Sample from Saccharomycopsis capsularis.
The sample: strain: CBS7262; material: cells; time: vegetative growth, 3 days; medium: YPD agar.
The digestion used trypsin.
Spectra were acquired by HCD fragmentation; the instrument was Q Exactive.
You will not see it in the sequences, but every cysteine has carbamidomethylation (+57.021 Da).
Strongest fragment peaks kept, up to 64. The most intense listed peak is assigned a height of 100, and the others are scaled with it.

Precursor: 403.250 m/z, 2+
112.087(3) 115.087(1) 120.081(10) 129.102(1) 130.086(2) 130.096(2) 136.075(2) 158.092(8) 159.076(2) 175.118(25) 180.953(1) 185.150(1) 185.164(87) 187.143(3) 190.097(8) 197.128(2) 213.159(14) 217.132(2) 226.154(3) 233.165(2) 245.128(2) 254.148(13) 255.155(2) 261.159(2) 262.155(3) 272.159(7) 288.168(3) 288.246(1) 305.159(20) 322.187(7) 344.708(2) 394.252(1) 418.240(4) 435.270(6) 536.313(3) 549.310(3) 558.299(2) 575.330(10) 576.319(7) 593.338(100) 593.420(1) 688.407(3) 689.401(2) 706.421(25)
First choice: VLGTIFR
Match probability: 0.99
Competing matches: none close
Chemical formula: C38H64N10O9
Calculated monoisotopic mass: 804.4858 Da
Matched intensity: 88%
Bond coverage: 6 of 6
Protein match: Fatty acid synthase subunit beta (DASC09_062620, A0AAV5QXV4)
Position in protein: 1399-1405
Observed mass: 804.485 Da
Order taken from the database: none
Assigned peaks: 112.09 imm(R-NH3), 120.08 imm(F), 158.09 y1-NH3, 159.08 GT internal, 175.12 y1, 185.16 a2, 213.16 b2, 233.17 IF-CO internal, 254.15 LGT-H2O internal, 261.16 IF internal, 272.16 LGT internal, 288.17 y5-H2O++, 305.16 y2-NH3, 322.19 y2, 344.71 y6-H2O++, 418.24 y3-NH3, 435.27 y3, 536.31 y4, 575.33 y5-H2O, 593.34 y5, 688.41 y6-H2O, 689.40 y6-NH3, 706.42 y6